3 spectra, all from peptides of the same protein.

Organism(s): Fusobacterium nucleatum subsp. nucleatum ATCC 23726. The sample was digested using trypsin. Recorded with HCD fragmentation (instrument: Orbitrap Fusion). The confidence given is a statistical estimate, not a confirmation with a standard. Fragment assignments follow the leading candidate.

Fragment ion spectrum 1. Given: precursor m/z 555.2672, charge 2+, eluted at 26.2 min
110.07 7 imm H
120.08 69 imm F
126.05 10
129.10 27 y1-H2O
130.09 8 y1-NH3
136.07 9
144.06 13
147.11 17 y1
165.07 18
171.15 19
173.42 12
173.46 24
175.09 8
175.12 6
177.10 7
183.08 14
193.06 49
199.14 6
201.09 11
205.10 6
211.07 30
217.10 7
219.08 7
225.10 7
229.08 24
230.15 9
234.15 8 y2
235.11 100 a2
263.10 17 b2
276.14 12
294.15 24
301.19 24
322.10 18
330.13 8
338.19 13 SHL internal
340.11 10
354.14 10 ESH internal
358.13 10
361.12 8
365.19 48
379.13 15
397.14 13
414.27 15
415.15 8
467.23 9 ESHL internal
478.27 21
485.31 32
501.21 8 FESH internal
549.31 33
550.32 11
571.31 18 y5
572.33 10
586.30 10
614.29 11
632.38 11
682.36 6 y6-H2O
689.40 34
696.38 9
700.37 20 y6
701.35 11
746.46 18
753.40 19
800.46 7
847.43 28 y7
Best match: DFFESHLSK - secure, 98%

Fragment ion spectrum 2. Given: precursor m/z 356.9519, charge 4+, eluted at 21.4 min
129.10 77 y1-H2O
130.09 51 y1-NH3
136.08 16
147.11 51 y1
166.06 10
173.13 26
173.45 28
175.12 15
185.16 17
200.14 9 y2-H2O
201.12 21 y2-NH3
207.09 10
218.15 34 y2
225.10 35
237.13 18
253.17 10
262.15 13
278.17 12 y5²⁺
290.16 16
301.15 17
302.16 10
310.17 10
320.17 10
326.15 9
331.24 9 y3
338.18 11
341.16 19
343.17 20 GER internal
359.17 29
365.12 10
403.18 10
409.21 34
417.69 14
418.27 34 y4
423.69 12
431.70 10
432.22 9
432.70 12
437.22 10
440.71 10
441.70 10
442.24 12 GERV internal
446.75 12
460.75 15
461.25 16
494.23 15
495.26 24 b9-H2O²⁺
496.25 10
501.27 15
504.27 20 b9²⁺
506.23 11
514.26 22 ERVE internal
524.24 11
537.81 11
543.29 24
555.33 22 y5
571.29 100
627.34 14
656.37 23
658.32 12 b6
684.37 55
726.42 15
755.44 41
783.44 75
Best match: SGERVEIVHSLAK - secure, 99%

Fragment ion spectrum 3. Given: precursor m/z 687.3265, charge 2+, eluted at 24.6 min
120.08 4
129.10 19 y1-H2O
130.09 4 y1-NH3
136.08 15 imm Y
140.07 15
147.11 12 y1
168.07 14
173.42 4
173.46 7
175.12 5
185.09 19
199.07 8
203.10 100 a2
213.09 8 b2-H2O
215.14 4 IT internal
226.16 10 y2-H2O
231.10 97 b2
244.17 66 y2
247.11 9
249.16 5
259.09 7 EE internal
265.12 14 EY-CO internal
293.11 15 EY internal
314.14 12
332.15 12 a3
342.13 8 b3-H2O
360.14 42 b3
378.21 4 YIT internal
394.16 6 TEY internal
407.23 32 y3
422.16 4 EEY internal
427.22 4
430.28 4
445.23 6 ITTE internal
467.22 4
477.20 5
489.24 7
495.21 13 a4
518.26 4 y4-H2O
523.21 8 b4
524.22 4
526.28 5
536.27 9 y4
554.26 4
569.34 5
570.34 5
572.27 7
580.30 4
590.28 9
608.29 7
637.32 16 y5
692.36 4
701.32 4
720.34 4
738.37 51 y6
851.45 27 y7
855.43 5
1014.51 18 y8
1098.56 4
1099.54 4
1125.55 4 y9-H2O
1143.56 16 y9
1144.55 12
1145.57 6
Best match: TEEYITTEYPK - secure, 99%

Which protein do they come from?
Aspartate--ammonia ligase (asnA, P58824).

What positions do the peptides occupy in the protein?
DFFESHLSK (21-29), SGERVEIVHSLAK (65-77), TEEYITTEYPK (148-158).

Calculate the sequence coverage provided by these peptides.
10%, that is 33 of 327 residues.